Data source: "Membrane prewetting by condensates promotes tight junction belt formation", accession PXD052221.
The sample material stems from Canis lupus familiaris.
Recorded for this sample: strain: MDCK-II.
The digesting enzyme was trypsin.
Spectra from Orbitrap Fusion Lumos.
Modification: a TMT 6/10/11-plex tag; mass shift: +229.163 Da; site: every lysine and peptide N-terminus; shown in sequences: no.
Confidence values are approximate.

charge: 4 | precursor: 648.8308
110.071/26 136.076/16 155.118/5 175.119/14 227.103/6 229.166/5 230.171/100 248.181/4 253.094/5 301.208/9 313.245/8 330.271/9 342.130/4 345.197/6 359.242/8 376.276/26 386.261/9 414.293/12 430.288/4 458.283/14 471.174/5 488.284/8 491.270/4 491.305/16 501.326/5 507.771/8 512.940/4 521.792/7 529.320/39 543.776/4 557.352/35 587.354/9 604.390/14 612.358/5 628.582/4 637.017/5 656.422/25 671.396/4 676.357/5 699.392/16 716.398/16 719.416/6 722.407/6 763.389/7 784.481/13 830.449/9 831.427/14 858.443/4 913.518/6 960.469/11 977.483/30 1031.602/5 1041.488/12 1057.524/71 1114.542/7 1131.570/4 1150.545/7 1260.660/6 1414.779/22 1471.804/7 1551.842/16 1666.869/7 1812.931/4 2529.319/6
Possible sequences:
#1 ALDM[Oxidation]SYDHKPEDEVELAR | 99%
Chemical formula: C106[13C]8H180N26[15N]2O38S
Theoretical neutral mass: 2591.2943 Da
Explained intensity: 64%
Backbone bonds with an ion: 16 of 17
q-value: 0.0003
Protein: Protein phosphatase 1G (PPM1G, A0A8C0S6T1)
Protein's organism: Canis lupus
Residues whose order the peaks leave open: L16-A17
Assigned peaks:
  110.071 imm. H
  136.076 imm. Y
  175.119 y1
  227.103 internal-PE
  230.171 tag ion
  253.094 internal-DH
  301.208 b1
  342.130 internal-PED
  359.242 y3
  414.293 b2
  471.174 internal-PEDE
  488.284 y4
  501.326 a3
  529.320 b3
  587.354 y5
  612.358 b4-CH4SO
  676.357 b4
  699.392 b5-CH4SO
  716.398 y6
  763.389 b5
  831.427 y7
  960.469 y8
  977.483 b7-CH4SO
  1041.488 b7
  1057.524 y9
  1114.542 b8-CH4SO
  1414.779 y10
  1471.804 b9-CH4SO
  1551.842 y11
  1666.869 y12
  1812.931 b12-CH4SO